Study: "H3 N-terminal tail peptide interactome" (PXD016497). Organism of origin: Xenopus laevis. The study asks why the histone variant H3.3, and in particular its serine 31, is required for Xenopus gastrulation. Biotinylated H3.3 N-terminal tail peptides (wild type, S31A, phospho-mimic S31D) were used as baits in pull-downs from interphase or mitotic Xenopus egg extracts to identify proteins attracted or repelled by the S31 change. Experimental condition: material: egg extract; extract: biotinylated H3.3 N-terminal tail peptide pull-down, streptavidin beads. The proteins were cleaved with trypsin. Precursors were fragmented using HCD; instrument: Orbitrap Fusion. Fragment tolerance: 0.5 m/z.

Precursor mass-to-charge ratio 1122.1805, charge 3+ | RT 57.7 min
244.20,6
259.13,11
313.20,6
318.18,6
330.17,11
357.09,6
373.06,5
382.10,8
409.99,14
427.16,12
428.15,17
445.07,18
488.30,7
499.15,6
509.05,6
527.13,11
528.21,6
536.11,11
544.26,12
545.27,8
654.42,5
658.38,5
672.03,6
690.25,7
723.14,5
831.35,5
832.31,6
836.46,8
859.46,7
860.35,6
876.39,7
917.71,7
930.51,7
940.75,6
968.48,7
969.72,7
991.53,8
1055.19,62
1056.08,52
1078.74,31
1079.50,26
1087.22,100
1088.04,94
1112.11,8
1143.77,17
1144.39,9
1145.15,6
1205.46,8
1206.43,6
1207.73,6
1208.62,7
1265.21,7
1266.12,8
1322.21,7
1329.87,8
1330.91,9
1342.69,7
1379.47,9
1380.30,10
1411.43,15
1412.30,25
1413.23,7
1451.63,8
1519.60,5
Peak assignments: 318.18 (y3 +GNK) | 488.30 (y5 +GL) | 859.46 (y8 +HSM(ox)) | 930.51 (y9 +A) | 1205.46 (y11 +FQ) | 1342.69 (y12 +H) | 672.03 (y12++) | 917.71 (y16++) | 1087.22 (y20++) | 1143.77 (y21++ +I) | 1265.21 (y23++ +NE) | 1329.87 (y24++ +E) | 1411.43 (y25++ +Y) | 259.13 (b3 +SGN) | 330.17 (b4 +A) | 445.07 (b5 +D) | 544.26 (b6 +V) | 1322.21 (b24++) | 244.20 (y2-NH3) | 313.20 (b4-NH3) | 427.16 (b5-H2O) | 428.15 (b5-NH3) | 690.25 (b7-NH3) | 1206.43 (y11 iso1)
Sequence: SGNADVYENEIPGGQYTNLHFQAHSM(ox)GLGNK
Probability: 0.99
Mods: oxidation on M26
Monoisotopic mass: 3363.5215 Da
Backbone bonds with an ion: 16 of 30
Observed mass: 3363.520 Da
Stretches of unproven order: S1-N3, N9-E10, P12-Q15, Y16-L19, F21-Q22, S25-M26, G27-L28, G29-K31